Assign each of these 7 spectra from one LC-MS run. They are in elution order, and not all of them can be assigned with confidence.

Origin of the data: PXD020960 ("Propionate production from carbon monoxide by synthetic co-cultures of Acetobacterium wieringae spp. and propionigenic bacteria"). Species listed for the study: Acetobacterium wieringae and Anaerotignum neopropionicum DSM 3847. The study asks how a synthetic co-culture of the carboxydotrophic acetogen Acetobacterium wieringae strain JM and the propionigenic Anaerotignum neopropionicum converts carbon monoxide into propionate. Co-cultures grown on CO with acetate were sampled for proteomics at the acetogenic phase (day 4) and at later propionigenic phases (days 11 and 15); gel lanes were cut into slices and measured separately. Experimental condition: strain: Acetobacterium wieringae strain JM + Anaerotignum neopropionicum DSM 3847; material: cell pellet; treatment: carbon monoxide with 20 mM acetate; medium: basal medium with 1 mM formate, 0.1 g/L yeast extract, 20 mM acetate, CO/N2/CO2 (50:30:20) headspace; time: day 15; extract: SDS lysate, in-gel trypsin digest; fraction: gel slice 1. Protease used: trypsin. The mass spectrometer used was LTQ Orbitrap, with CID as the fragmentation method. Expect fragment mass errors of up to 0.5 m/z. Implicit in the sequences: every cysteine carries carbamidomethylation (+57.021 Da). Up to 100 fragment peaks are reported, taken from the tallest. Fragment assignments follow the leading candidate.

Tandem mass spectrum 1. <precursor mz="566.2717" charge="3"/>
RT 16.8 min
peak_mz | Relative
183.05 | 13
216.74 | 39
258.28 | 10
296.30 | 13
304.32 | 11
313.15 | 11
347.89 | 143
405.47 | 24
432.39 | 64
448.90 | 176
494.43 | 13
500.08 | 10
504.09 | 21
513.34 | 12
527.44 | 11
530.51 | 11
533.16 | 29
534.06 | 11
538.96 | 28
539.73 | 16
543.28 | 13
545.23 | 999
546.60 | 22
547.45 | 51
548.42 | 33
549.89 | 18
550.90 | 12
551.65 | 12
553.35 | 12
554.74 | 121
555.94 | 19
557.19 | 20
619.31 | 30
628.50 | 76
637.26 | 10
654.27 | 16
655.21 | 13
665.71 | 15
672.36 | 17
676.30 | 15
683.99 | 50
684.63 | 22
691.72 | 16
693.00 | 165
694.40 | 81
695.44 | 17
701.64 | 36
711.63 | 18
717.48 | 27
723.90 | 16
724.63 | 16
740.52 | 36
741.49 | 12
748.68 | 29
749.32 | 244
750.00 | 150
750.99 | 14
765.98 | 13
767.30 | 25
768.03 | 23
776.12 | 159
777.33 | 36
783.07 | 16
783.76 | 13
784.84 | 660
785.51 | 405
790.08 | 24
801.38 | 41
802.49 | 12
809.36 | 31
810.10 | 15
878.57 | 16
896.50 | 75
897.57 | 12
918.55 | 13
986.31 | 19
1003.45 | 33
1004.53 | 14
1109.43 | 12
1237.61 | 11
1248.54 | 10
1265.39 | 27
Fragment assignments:
mz,ion
432.39,y3
216.74,y3^2
547.45,y4
694.40,y5
347.89,y5^2
809.36,y6
405.47,y6^2
896.50,y7
448.90,y7^2
628.50,y10^2
693.00,y11^2
749.32,y12^2
784.84,y13^2
801.38,b7
1003.45,b9
554.74,y9-18^2
619.31,y10-18^2
683.99,y11-18^2
740.52,y12-18^2
776.12,b13^2 or y13-18^2
695.44,y5 M+1
802.49,b7 M+1
897.57,y7 M+1
1004.53,b9 M+1
Proposed peptide: KAIEETESDFDREK
Assignment confidence: 0.99
Mass error: -1.1 ppm
Explained intensity: 48%
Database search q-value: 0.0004
Observed mass: 1695.793 Da

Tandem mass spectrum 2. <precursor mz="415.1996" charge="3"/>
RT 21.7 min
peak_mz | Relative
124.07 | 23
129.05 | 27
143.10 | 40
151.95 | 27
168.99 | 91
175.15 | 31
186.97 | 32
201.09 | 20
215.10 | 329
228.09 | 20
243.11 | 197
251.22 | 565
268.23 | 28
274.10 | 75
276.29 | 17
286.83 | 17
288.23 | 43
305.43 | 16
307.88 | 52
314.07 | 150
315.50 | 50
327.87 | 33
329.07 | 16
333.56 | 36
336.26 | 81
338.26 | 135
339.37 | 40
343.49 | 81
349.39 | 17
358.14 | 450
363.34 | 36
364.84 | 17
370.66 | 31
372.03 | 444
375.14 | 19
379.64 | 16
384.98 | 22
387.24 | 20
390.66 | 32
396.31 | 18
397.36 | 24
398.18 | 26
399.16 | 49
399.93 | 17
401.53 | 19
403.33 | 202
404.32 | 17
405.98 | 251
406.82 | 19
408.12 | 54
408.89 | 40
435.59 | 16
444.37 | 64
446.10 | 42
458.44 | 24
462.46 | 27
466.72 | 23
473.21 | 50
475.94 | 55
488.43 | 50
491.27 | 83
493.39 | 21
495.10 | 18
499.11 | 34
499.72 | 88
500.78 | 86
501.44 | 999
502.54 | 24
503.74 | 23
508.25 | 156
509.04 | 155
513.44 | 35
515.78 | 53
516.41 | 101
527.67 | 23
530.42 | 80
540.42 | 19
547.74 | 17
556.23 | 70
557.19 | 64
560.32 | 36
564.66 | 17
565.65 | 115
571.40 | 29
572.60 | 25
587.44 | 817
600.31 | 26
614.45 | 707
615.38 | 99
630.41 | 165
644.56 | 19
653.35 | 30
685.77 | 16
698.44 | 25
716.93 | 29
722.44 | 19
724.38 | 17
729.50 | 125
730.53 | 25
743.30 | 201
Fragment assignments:
mz,ion
501.44,y5
251.22,y5^2
614.45,y6
729.50,y7
630.41,b5
743.30,b6
499.72,b9^2
502.54,y5 M+1
615.38,y6 M+1
730.53,y7 M+1
Proposed peptide: MHDMDIPASVK
Assignment confidence: 0.99
Mass error: +2.6 ppm
Explained intensity: 33%
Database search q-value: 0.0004
Observed mass: 1242.577 Da

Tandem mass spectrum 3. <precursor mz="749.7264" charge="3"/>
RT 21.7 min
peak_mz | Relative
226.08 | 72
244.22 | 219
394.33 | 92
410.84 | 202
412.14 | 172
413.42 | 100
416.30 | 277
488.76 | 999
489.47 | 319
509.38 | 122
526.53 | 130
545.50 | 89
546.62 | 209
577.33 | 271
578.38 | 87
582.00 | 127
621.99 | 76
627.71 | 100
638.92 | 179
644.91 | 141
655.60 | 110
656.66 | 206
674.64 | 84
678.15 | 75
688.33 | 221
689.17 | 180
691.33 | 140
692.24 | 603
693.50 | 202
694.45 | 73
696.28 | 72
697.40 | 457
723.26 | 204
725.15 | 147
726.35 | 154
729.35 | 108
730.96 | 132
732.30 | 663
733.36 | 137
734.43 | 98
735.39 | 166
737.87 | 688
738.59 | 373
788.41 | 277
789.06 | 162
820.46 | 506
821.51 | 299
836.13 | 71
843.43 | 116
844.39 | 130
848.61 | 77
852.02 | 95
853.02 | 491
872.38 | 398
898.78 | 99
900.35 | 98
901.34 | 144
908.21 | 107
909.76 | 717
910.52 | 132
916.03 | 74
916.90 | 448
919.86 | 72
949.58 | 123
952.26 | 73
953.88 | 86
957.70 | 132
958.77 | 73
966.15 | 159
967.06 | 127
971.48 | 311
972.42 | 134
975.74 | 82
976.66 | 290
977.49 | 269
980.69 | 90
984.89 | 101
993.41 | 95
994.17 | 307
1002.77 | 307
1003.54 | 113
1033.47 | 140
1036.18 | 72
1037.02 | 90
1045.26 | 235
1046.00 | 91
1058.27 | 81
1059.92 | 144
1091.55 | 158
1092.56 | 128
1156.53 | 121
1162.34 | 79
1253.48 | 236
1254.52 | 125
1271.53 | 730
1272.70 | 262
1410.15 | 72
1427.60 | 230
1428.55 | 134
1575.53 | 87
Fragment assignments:
mz,ion
244.22,y2
416.30,y4
692.24,y6
820.46,y7
410.84,y7^2
976.66,y9
488.76,y9^2
1091.55,y10
1162.34,y11
582.00,y11^2
638.92,y12^2
688.33,y13^2
788.41,y15^2
909.76,y17^2
966.15,y18^2
678.15,y19^3
1045.26,y20^2
697.40,y20^3
730.96,y21^3
872.38,b9
971.48,b10
1156.53,b12
1271.53,b13
1427.60,b15
852.02,b17^2
916.90,b18^2
1002.77,b20^2
226.08,y2-18
1036.18,y20-18^2
412.14,b5-18
726.35,b8-17
821.51,y7 M+1
972.42,b10 M+1
1092.56,y10 M+1
1272.70,b13 M+1
1428.55,b15 M+1
Proposed peptide: GTGTINKAEVNADGVKFETAPK
Assignment confidence: 0.99
Mass error: +1.4 ppm
Explained intensity: 50%
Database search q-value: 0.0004
Observed mass: 2246.157 Da

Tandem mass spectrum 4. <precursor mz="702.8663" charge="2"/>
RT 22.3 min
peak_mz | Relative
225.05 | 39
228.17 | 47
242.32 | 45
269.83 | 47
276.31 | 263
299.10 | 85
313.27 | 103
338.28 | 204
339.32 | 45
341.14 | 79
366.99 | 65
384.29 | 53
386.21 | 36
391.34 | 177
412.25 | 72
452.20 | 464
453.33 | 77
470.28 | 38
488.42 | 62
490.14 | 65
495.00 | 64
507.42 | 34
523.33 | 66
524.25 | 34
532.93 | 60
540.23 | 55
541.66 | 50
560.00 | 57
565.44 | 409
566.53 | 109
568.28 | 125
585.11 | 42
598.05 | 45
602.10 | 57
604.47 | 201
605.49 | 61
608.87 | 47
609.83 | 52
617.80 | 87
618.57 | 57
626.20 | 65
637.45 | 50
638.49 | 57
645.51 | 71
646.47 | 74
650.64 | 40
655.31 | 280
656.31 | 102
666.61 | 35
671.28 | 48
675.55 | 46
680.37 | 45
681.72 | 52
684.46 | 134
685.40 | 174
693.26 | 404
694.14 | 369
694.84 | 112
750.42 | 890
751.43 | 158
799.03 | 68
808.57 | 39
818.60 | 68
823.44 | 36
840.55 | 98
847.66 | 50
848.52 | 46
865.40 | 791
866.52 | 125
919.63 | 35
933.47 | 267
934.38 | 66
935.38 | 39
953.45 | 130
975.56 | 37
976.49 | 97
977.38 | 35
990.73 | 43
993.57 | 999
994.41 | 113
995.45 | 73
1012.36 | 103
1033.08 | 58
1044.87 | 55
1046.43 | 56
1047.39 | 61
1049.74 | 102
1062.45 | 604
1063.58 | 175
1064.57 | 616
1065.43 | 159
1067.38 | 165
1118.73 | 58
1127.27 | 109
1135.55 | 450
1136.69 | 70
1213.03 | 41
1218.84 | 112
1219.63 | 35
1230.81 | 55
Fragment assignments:
mz,ion
338.28,y2
452.20,y3
565.44,y4
693.26,y5
750.42,y6
865.40,y7
993.57,y8
1064.57,y9
1135.55,y10
568.28,y10^2
617.80,y11^2
341.14,b4
412.25,b5
540.23,b6
655.31,b7
840.55,b9
953.45,b10
1067.38,b11
976.49,y8-17
1046.43,y9-18
523.33,b6-17
823.44,b9-17
242.32,a3
313.27,a4
384.29,a5
453.33,y3 M+1
566.53,y4 M+1
656.31,b7 M+1
751.43,y6 M+1
866.52,y7 M+1
977.38,y8-17 M+1
994.41,y8 M+1
1065.43,y9 M+1
1136.69,y10 M+1
Proposed peptide: IGVAAQDGQLNYR
Assignment confidence: 0.99
Mass error: +1.7 ppm
Explained intensity: 58%
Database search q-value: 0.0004
Observed mass: 1403.718 Da

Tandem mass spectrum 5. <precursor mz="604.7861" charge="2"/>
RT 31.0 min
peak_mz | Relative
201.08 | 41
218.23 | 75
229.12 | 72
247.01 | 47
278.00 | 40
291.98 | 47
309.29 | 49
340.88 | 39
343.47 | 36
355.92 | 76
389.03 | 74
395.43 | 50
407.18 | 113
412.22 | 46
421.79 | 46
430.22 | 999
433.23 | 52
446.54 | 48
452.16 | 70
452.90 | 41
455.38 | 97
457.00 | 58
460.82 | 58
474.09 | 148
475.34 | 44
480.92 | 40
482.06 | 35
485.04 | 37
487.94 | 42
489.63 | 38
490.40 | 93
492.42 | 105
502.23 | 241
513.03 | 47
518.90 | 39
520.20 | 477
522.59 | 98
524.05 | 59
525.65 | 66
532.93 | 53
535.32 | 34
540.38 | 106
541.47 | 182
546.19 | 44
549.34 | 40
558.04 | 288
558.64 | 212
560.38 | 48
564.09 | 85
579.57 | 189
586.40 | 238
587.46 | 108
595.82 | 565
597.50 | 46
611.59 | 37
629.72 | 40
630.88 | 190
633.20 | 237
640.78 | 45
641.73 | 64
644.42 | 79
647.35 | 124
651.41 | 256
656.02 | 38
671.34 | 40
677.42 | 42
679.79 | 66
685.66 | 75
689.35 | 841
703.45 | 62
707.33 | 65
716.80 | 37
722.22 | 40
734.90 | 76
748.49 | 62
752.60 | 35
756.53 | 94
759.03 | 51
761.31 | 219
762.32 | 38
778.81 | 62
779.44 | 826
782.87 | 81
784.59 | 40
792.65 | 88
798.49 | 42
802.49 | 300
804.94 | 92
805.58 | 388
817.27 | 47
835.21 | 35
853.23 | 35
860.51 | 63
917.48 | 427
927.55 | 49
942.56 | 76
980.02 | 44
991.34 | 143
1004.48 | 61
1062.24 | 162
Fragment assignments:
mz,ion
218.23,y2
430.22,y4
689.35,y6
802.49,y7
917.48,y8
407.18,b4
520.20,b5
651.41,b6
779.44,b7
991.34,b9
1062.24,b10
412.22,y4-18
540.38,y5-18
671.34,y6-18
502.23,b5-18
633.20,b6-18
761.31,b7-18
595.82,parent-18^2
Proposed peptide: SGFDLMQPDAK
Assignment confidence: 0.99
Mass error: +2.7 ppm
Explained intensity: 50%
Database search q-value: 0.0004
Observed mass: 1207.558 Da

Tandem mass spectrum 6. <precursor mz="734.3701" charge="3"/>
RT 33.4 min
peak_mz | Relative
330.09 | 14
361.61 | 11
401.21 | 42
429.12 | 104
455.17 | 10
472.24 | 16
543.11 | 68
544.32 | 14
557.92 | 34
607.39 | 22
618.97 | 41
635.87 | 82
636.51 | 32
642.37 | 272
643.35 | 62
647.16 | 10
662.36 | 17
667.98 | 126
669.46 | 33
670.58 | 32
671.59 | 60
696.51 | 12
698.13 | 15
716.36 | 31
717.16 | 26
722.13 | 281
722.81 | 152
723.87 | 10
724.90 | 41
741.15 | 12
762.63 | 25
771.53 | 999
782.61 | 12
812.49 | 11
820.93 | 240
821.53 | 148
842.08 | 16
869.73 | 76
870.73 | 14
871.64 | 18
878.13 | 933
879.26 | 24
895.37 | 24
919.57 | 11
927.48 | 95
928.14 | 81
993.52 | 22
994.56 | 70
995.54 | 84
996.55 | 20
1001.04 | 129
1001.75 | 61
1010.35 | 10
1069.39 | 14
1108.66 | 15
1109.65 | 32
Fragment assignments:
mz,ion
557.92,y9^2
607.39,y10^2
635.87,y11^2
671.59,y12^2
722.13,y13^2
771.53,y14^2
820.93,y15^2
878.13,y16^2
1001.04,y18^2
667.98,y18^3
722.81,b14^2
429.12,b4-18
642.37,b6-18
Proposed peptide: EAFVNVVTAGVDKNNM(ox)FTTK
Assignment confidence: 0.99
Mass error: +2.3 ppm
Explained intensity: 71%
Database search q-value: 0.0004
Observed mass: 2200.088 Da

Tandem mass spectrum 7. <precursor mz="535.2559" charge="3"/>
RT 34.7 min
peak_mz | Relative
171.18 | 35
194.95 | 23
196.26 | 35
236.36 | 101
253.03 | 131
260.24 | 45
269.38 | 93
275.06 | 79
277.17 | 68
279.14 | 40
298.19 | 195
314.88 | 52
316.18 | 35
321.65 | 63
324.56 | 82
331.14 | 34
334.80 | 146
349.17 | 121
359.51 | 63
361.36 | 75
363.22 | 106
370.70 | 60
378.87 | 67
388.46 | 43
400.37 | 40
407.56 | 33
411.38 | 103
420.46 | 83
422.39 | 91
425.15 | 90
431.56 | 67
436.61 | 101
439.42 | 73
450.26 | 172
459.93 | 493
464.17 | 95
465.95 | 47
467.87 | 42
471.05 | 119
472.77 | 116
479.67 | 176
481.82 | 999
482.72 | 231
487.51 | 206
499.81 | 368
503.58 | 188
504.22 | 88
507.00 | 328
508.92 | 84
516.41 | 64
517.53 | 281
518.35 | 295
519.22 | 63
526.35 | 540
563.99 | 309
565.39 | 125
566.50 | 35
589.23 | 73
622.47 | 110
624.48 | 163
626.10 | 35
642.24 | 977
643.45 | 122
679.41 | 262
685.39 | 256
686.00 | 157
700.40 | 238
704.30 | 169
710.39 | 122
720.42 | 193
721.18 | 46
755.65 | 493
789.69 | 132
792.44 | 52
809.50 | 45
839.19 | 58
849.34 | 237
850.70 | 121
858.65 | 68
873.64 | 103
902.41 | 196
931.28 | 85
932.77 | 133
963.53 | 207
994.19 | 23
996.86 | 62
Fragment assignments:
mz,ion
642.24,y5
755.65,y6
459.93,y7^2
849.34,b7
425.15,b7^2
481.82,b8^2
624.48,y5-18
334.80,b6-18^2
720.42,b12-18^2
Proposed peptide: NHFASEYIYNAFK
Assignment confidence: 0.80
Other candidates: something unlisted (0.20)
Observed mass: 1602.746 Da